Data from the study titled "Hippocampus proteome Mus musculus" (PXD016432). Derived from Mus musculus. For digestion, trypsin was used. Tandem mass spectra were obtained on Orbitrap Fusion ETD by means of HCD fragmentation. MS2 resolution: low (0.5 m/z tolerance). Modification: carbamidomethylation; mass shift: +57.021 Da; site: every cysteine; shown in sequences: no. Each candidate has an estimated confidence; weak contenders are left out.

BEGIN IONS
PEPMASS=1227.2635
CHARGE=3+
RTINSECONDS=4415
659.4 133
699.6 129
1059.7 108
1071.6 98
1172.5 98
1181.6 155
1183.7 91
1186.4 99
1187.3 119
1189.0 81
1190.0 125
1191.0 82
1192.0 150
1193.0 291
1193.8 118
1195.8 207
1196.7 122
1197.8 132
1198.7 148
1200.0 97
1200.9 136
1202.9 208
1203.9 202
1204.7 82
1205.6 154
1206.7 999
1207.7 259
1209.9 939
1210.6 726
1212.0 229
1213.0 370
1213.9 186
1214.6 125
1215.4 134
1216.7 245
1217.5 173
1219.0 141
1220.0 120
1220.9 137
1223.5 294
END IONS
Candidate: not identified
Measured neutral mass: 3678.769 Da